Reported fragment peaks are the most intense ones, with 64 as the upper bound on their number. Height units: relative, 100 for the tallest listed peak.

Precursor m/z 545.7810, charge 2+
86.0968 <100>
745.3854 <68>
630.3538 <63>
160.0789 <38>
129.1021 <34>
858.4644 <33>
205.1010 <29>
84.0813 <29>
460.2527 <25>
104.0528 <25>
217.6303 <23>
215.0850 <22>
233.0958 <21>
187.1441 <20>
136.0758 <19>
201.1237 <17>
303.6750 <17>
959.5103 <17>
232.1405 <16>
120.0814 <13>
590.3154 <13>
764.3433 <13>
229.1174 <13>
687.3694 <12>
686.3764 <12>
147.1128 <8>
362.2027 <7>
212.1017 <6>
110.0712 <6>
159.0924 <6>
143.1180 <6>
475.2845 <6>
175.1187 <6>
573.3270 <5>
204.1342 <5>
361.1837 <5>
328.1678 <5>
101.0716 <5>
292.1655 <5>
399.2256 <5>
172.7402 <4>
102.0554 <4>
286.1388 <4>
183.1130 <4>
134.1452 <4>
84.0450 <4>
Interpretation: MTIDGIVEGR
Estimated probability: 0.99
Modified residues: none; Elemental formula: C45H79N13O16S; Share of listed intensity explained: 61%; Backbone bonds with an ion: 9 of 9; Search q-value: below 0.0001; Protein: PadR family transcriptional regulator (IGS65_000260, A0AAX1K321); Protein positions: 93-102; Protein's organism: Streptococcus mutans; Measured neutral mass: 1089.547 Da
Identified fragments: 175.1187 y1; 232.1405 y2; 361.1837 y3; 460.2527 y4; 573.3270 y5; 630.3538 y6; 745.3854 y7; 858.4644 y8; 959.5103 y9; 233.0958 b2; 215.0850 b2-H2O; 328.1678 b3-H2O; 205.1010 a2; 201.1237 internal ID-CO; 229.1174 internal ID; 286.1388 internal IDG; 399.2256 internal IDGI; 84.0450 E-H2O immonium; 86.0968 L/I immonium; 102.0554 E immonium; 104.0528 M immonium

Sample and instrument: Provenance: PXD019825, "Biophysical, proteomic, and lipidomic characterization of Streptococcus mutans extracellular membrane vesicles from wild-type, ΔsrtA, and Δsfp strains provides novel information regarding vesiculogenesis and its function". Species sampled: Streptococcus mutans serotype C. Recorded for this sample: material: cytoplasmic membrane; medium: Terleckyj defined medium; genotype: wild type. The proteins had been digested by trypsin. Instrument: Q Exactive HF.